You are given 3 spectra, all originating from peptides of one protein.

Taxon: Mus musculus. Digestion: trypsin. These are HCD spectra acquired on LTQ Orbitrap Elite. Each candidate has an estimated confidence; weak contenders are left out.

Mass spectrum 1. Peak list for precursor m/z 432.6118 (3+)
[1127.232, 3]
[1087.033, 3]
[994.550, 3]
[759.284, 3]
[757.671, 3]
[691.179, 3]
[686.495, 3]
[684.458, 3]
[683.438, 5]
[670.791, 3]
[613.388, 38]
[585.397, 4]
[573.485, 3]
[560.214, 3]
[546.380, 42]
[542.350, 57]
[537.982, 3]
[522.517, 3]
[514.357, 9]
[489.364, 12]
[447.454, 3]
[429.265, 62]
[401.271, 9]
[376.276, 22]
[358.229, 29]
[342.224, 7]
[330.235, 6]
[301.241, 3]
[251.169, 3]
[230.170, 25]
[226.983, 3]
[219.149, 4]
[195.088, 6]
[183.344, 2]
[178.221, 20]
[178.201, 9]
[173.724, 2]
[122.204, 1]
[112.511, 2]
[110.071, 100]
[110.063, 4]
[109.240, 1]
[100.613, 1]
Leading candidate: [TMT6plex]-QALAHGLK[TMT6plex] (almost certain, 99%)
Ion assignments: imm(H) 110.071, HG internal 195.088, intact tag 230.170, a1 330.235, y4++ 342.224, b1 358.229, y1 376.276, a2 401.271, b2 429.265, y2 489.364, a3 514.357, b3 542.350, y3 546.380, a4 585.397, b4 613.388, y4 683.438

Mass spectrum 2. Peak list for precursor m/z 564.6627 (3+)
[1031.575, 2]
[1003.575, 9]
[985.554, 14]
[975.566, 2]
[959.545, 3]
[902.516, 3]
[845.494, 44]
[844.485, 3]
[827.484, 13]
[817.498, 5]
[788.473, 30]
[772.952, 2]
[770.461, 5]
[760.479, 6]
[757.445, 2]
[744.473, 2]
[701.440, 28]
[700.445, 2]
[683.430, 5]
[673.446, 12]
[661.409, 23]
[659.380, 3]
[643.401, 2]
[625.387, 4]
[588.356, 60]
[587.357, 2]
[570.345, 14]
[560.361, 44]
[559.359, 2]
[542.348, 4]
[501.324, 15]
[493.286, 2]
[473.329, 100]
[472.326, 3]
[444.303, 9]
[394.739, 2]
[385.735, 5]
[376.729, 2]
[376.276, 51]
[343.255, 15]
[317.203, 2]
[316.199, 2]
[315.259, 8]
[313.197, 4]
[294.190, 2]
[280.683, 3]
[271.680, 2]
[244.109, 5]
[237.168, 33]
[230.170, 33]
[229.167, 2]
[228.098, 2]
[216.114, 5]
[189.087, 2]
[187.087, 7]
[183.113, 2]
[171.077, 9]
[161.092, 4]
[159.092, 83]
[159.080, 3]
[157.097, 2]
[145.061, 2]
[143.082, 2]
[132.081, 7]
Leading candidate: [TMT6plex]-LTGSLSGWTSPK[TMT6plex] (almost certain, 99%)
Ion assignments: GS internal 145.061, imm(W) 159.092, TS-CO internal 161.092, TS-H2O internal 171.077, TS internal 189.087, GW-CO internal 216.114, intact tag 230.170, y2++ 237.168, GW internal 244.109, y3-H2O++ 271.680, y3++ 280.683, a1 315.259, b1 343.255, y1 376.276, b2 444.303, y2 473.329, b3 501.324, y3-H2O 542.348, y3 560.361, b4-H2O 570.345, b4 588.356, y4-H2O 643.401, y4 661.409, a5 673.446, b5-H2O 683.430, b5 701.440, a6 760.479, b6-H2O 770.461, b6 788.473, a7 817.498, b7-H2O 827.484, b7 845.494, a8 1003.575, b8 1031.575

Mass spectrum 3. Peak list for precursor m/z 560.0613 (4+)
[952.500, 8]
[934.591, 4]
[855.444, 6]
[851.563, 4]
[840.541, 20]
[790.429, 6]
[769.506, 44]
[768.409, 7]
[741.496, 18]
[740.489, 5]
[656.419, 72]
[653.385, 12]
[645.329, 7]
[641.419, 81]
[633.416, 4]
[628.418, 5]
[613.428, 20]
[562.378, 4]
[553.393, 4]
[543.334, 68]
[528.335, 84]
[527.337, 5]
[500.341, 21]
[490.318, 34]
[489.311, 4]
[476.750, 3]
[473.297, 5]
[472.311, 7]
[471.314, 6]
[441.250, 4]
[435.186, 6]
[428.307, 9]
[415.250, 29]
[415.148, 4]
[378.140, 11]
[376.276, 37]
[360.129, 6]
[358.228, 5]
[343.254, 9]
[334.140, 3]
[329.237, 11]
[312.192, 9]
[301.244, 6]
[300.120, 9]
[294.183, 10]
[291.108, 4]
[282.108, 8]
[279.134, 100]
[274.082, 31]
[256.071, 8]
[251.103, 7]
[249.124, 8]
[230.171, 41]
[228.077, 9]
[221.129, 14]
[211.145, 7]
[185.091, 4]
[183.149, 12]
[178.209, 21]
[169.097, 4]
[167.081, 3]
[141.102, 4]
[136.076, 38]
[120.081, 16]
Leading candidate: [TMT6plex]-QGLLPLTFADPSDYNK[TMT6plex] (almost certain, 99%)
Ion assignments: imm(F) 120.081, imm(Y) 136.076, intact tag 230.171, DPS-H2O internal 282.108, PLT-H2O internal 294.183, DPS internal 300.120, PLT internal 312.192, FAD internal 334.140, b1 358.228, y1 376.276, DPSD internal 415.148, b2 415.250, TFAD internal 435.186, y2-H2O 472.311, y2-NH3 473.297, y6++ 476.750, y2 490.318, a3 500.341, b3 528.335, a4 613.428, b4 641.419, PLTFAD internal 645.329, y3 653.385, y4 768.409, b6 851.563, y5 855.444, b7-H2O 934.591, y6 952.500

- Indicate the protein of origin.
  Aconitate hydratase, mitochondrial (Aco2, Q99KI0).

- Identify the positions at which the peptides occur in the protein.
  LTGSLSGWTSPK (234-245), QALAHGLK (402-409), QGLLPLTFADPSDYNK (702-717).

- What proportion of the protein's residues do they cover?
  Coverage: 36 of 780 residues, 5%.